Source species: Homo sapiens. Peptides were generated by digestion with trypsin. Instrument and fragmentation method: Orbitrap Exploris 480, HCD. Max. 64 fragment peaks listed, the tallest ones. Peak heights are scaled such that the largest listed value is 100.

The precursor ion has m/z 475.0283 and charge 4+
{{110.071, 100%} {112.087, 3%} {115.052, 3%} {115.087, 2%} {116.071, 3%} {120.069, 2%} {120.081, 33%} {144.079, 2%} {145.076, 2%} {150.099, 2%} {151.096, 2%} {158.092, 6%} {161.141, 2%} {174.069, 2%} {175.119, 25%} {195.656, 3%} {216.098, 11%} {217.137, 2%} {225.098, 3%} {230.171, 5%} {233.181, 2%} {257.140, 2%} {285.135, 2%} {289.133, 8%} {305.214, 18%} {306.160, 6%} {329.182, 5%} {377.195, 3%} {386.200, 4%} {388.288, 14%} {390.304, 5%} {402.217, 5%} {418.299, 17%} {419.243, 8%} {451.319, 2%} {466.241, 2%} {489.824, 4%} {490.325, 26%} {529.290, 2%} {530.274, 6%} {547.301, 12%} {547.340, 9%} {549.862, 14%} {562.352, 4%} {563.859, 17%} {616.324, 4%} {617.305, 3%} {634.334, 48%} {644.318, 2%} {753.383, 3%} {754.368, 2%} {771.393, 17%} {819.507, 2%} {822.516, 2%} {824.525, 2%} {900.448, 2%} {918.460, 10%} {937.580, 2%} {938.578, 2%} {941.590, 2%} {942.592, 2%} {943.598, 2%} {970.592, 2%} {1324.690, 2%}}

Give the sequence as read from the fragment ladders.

Precursor m/z 475.0283 at 4+ works out to 1896.084 Da neutral mass.

Reading from the C-terminal end, the y series starts at water plus a proton (19.018):
y1 175.119: +156.101 = R
y2 306.160: +131.041 = M
y3 419.243: +113.083 = L/I
y4 547.301: +128.058 = Q
y5 634.334: +87.033 = S
y6 771.393: +137.059 = H
y7 918.460: +147.067 = F
MH+ exceeds the last y ion by 978.63, corresponding to an open gap

Stepping through the b ions from the N-terminus, beginning from a proton (1.007):
b1 418.299: +417.292 = L/I with the terminal +304.21
b2 547.340: +129.041 = E

Given the precursor mass, the b ion at 547.340 and the y ion at 918.460 break bonds that are 432.30 apart: K(+304.21)

Matched peptide: (tmtpro)-IEK(tmtpro)FHSQLMR. Calculated mass: 1896.090 Da. The mass differences alone cannot distinguish L from I.

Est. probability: 99%
Marked peaks: immonium H 110.071 | immonium R-NH3 112.087 | immonium F 120.081 | y1-NH3 158.092 | y1 175.119 | internal-SQ 216.098 | internal-HS 225.098 | internal-FH-CO 257.140 | internal-FH 285.135 | y2-NH3 289.133 | cleaved tag 305.214 | y2 306.160 | internal-SQL 329.182 | y6-H2O 2+ 377.195 | y6 2+ 386.200 | a1 390.304 | y3-NH3 402.217 | b1 418.299 | y3 419.243 | internal-HSQL 466.241 | b3 2+ 490.325 | y4-H2O 529.290 | y4-NH3 530.274 | y4 547.301 | b2 547.340 | internal-EK(tmtpro) 562.352 | b4 2+ 563.859 | y5-H2O 616.324 | y5-NH3 617.305 | y5 634.334 | y6-H2O 753.383 | y6-NH3 754.368 | y6 771.393 | y7-H2O 900.448 | y7 918.460